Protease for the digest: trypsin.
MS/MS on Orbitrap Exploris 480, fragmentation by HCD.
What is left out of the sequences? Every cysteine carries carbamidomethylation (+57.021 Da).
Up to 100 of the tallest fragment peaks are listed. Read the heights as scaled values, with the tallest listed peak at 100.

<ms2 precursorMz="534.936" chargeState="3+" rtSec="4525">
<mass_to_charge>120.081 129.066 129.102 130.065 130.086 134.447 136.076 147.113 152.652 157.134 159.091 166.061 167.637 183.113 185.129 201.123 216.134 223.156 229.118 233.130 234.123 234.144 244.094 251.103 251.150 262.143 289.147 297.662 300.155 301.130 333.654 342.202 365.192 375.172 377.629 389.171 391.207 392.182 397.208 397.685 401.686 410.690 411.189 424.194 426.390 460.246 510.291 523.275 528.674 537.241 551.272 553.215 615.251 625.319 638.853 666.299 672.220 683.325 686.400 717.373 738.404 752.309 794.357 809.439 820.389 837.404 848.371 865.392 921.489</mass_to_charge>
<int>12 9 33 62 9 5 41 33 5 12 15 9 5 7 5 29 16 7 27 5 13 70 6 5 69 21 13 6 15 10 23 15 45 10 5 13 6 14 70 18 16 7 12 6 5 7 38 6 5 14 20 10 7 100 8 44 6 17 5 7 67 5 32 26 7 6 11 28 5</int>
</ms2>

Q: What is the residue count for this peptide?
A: A total of 13 residues.

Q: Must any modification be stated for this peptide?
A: Negative.

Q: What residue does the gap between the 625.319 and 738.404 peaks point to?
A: For a gap of 113.085, the match is leucine or isoleucine (L/I), with residue mass 113.084.

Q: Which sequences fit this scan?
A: LHNWDQALDLYSK (firm)

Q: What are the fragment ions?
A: {"147.113": "y1", "234.144": "y2", "397.208": "y3", "510.291": "y4", "625.319": "y5", "738.404": "y6", "809.439": "y7", "251.150": "b2", "365.192": "b3", "551.272": "b4", "666.299": "b5", "333.654": "b5 2+", "794.357": "b6", "397.685": "b6 2+", "865.392": "b7", "129.102": "y1-H2O", "130.086": "y1-NH3", "216.134": "y2-H2O", "460.246": "y8-H2O 2+", "389.171": "b6-NH3 2+", "848.371": "b7-NH3", "424.194": "b7-H2O 2+", "223.156": "a2", "523.275": "a4", "837.404": "a7", "157.134": "internal AL-CO", "185.129": "internal AL", "201.123": "internal LD-CO", "229.118": "internal LD", "244.094": "internal DQ", "251.103": "internal YS", "300.155": "internal ALD", "301.130": "internal NW", "342.202": "internal LDL", "392.182": "internal DLY", "553.215": "internal HNWD", "136.076": "immonium Y", "159.091": "immonium W"}

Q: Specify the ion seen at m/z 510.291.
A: The ion y4 accounts for m/z 510.291: the last 4 residues (LYSK), charge 1+.

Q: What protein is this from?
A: Serine/threonine-protein kinase TOR (LOC113507623, A0A7E5WZH8), residues 1398 to 1410.